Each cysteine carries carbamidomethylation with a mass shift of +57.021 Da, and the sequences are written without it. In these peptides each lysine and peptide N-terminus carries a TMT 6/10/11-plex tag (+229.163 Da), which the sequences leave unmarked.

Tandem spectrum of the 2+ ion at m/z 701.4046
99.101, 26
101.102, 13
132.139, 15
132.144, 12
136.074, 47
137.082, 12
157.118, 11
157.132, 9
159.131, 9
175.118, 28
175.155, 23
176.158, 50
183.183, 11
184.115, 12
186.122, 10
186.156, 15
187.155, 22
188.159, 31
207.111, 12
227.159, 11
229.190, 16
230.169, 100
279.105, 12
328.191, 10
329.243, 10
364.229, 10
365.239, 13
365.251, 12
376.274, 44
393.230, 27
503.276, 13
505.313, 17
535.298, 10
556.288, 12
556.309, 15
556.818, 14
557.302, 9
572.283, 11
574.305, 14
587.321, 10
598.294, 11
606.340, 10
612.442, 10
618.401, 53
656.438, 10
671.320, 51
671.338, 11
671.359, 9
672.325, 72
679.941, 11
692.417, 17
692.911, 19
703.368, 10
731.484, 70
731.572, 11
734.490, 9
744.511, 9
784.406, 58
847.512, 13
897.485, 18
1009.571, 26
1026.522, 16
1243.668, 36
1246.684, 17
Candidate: YYDILEK
Match confidence: probable, 95%
Modified residues: only the fixed ones | Calculated monoisotopic mass: 1400.7957 Da | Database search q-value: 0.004 | Precursor neutral mass: 1400.795 Da
Labelled peaks:
immonium Y 136.07
whole tag 230.17
a1 365.24
y1 376.27
b1 393.23
y2 505.31
b2 556.29
y3 618.40
b3 671.32
y4 731.48
b4 784.41
b5 897.49
y6 1009.57
b6 1026.52

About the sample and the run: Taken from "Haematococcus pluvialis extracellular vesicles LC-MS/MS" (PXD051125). The study profiles the proteins of extracellular vesicles isolated from the culture medium of the microalga Haematococcus pluvialis at three growth stages (green vegetative motile, green nonmotile, red nonmotile cyst), grown under high light and sodium acetate stress. Two biological replicates per stage were TMT-labelled, pooled, and fractionated by HPLC before LC-MS/MS. The peptides result from digestion with trypsin.